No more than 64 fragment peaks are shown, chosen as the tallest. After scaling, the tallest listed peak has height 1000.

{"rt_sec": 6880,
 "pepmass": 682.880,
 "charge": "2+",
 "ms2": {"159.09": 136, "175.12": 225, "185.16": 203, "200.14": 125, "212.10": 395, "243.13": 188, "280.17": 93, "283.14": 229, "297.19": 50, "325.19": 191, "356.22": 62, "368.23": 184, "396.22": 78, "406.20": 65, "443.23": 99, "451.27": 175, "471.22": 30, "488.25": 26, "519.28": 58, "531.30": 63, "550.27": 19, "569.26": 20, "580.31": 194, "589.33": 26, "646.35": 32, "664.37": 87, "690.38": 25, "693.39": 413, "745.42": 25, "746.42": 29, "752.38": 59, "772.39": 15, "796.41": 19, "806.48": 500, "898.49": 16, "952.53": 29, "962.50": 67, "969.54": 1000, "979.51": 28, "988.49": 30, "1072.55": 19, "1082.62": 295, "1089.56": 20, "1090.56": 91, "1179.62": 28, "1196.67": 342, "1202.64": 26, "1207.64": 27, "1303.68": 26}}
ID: APNIYILEYLR
Posterior probability: 0.99
Calculated monoisotopic mass: 1363.7500 Da | Intensity explained: 75% | Bond coverage: 8 of 10 | Neutral mass: 1363.745 Da | Residues the ladder does not order: A1-P2, Y9-L10
Interpreted peaks:
y1	175.12
y3	451.27
y4	580.31
y5	693.39
y6	806.48
y7	969.54
y8	1082.62
y9	1196.67
b3	283.14
b4	396.22
a4	368.23
PN internal	212.10
LE internal	243.13
PNI internal	325.19
ILE internal	356.22
LEY internal	406.20
PNIY internal	488.25
YILE internal	519.28

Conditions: The biological source of the sample is Salmo salar. Protease: trypsin. The experiment used Q Exactive as its mass spectrometer.